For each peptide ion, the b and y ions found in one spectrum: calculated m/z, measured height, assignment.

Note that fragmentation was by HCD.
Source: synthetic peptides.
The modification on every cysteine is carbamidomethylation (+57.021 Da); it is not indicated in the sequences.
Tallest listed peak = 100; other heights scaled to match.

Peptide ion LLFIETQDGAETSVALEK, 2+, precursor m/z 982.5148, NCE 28
[374.244,100] "b3"
[1119.553,62] "y11"
[227.175,60] "b2"
[1348.659,60] "y13"
[1004.526,52] "y10"
[460.277,43] "y4"
[1477.702,43] "y14"
[1247.611,33] "y12"
[876.467,26] "y8"
[747.425,22] "y7"
[389.239,21] "y3"
[487.328,19] "b4"
[616.370,19] "b5"
[646.377,17] "y6"
[276.155,16] "y2"
[869.431,15] "y16++"
[1590.786,12] "y15"
[795.896,11] "y15++"
[947.504,11] "y9"
[960.504,11] "b8"
[717.418,9] "b6"
[147.113,8] "y1"
[559.345,8] "y5"
[845.477,7] "b7"
[674.833,6] "y13++"
[1088.562,5] "b10"
[739.354,4] "y14++"
[1217.605,4] "b11"
[1737.854,3] "y16"

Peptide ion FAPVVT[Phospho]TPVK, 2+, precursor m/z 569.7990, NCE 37
[343.234,100] "y3"
[460.746,99] "y8++"
[147.113,62] "y1"
[444.282,46] "y4"
[219.113,41] "b2"
[724.364,20] "y6"
[920.485,17] "y8"
[246.181,10] "y2"
[316.166,5] "b3"
[625.296,4] "y5"
[496.265,2] "y9++"

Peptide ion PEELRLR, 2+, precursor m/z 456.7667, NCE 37
[175.119,100] "y1"
[279.198,79] "y4++"
[227.103,56] "b2"
[343.719,56] "y5++"
[625.330,37] "b5"
[356.145,35] "b3"
[288.203,32] "y2"
[815.473,29] "y6"
[408.240,23] "y6++"
[686.431,23] "y5"
[557.388,18] "y4"
[738.414,10] "b6"
[444.304,6] "y3"
[469.229,6] "b4"

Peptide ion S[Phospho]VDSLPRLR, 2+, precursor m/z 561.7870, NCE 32
[371.240,100] "y6++"
[478.288,44] "y8++"
[428.754,20] "y7++"
[175.119,17] "y1"
[541.357,17] "y4"
[271.182,11] "y4++"
[327.724,6] "y5++"
[856.500,5] "y7"
[288.203,3] "y2"
[741.473,3] "y6"
[267.074,1] "b2"

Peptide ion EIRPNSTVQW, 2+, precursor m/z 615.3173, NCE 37
[798.410,100] "b7"
[205.097,75] "y1"
[897.479,74] "b8"
[1025.537,60] "b9"
[399.235,38] "b3"
[697.363,19] "b6"
[333.156,15] "y2"
[610.331,15] "b5"
[987.501,4] "y8"
[243.134,3] "b2"
[399.709,3] "b7++"

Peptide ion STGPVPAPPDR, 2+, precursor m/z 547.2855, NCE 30
[652.341,100] "y6"
[326.674,21] "y6++"
[484.251,14] "y4"
[905.484,7] "y9"
[442.230,6] "b5"
[555.289,4] "y5"
[848.462,4] "y8"
[175.119,3] "y1"
[751.410,3] "y7"
[189.087,2] "b2"
[343.161,2] "b4"
[453.246,2] "y9++"
[424.735,1] "y8++"
[610.320,1] "b7"

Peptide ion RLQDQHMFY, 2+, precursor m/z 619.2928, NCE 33
[389.701,100] "b6++"
[641.337,48] "b5"
[513.278,27] "b4"
[778.395,25] "b6"
[455.222,24] "b7++"
[329.150,10] "y2"
[528.756,8] "b8++"
[909.436,5] "b7"
[182.081,3] "y1"
[398.251,2] "b3"

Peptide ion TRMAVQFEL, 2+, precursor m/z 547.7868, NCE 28
[687.361,100] "b6"
[834.429,62] "b7"
[559.302,42] "b5"
[963.472,39] "b8"
[132.102,21] "y1"
[344.184,20] "b6++"
[417.718,13] "b7++"
[460.234,9] "b4"
[261.145,6] "y2"
[408.213,5] "y3"
[482.239,5] "b8++"
[258.156,3] "b2"
[280.155,2] "b5++"
[536.271,2] "y4"
[389.197,1] "b3"

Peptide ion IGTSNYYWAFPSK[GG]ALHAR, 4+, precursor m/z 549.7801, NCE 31
[497.283,100] "y8++"
[570.817,33] "y9++"
[606.336,17] "y10++"
[699.375,15] "y11++"
[993.559,12] "y8"
[331.858,8] "y8+++"
[383.215,7] "y3"
[567.336,7] "y5"
[448.757,6] "y7++"
[636.299,6] "b6"
[896.506,6] "y7"
[175.119,4] "y1"
[246.156,4] "y2"
[496.299,4] "y4"
[780.907,4] "y12++"
[799.362,4] "b7"
[171.113,3] "b2"
[380.881,3] "y9+++"
[405.241,3] "y6++"
[473.235,3] "b5"
[809.474,3] "y6"
[1056.479,2] "b9"
[1140.627,2] "y9"
[272.160,1] "b3"
[815.388,1] "b13++"
[985.441,1] "b8"

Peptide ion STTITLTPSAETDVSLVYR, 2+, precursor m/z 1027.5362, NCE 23
[1336.674,100] "y12"
[718.398,35] "b7"
[1437.722,33] "y13"
[617.350,15] "b6"
[504.266,12] "b5"
[338.182,8] "y2"
[403.219,7] "b4"
[637.367,7] "y5"
[437.251,6] "y3"
[1081.552,6] "y9"
[1550.806,6] "y14"
[1651.854,5] "y15"
[290.135,4] "b3"
[826.430,4] "y15++"
[175.119,3] "y1"
[668.841,3] "y12++"
[952.510,3] "y8"
[1239.622,3] "y11"
[550.335,2] "y4"
[736.435,2] "y6"
[851.462,2] "y7"
[882.973,2] "y16++"
[933.496,2] "y17++"
[1152.589,2] "y10"
[815.451,1] "b8"
[973.520,1] "b10"

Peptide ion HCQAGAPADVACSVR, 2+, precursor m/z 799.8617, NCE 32
[974.472,100] "y9"
[298.097,71] "b2"
[1173.568,47] "y12"
[1102.531,44] "y11"
[1301.627,44] "y13"
[625.251,39] "b6"
[691.356,32] "y6"
[1461.657,21] "y14"
[426.155,17] "b3"
[497.193,16] "b4"
[1045.510,12] "y10"
[554.214,10] "b5"
[175.119,9] "y1"
[592.287,8] "y5"
[806.383,7] "y7"
[908.368,7] "b9"
[504.222,6] "b10++"
[731.332,5] "y14++"
[877.420,4] "y8"
[1007.436,4] "b10"
[361.219,3] "y3"
[487.740,3] "y9++"
[521.250,3] "y4"
[274.187,2] "y2"
[1078.474,2] "b11"